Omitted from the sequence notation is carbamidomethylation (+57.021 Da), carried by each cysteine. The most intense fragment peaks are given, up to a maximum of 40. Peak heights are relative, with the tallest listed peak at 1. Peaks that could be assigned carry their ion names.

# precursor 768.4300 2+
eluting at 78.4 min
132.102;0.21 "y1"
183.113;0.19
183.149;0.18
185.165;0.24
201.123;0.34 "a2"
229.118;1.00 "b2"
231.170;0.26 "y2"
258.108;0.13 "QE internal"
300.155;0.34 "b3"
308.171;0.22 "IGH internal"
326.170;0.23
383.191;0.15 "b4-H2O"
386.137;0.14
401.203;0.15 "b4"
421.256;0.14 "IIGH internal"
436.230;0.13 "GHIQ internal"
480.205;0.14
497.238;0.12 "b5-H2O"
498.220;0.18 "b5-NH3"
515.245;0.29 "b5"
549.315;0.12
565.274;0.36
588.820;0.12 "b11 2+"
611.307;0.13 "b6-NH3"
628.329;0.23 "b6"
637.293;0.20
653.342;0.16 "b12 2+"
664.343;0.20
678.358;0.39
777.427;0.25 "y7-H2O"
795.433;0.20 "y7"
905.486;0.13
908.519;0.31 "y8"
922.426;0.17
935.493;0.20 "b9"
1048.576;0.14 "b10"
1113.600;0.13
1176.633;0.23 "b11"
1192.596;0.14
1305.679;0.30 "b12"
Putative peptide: IDATNIIGHIQEVL [0.90]
Elemental formula: C68H114N18O22
Error: +6.5 ppm
Share of listed intensity explained: 67%
Bonds covered: 11 of 13
Species: Psylliodes chrysocephalus
Peptide ends: one end was not made by the enzyme

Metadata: Taxon: Psylliodes chrysocephalus. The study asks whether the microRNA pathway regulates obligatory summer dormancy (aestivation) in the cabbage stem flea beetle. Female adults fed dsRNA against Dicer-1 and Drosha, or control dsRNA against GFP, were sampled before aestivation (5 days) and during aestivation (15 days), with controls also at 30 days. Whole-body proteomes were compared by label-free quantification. Conditions of this sample: material: whole body, adult females (pool of 4). enzyme=trypsin. Mass spectrometer Q Exactive, fragmentation HCD.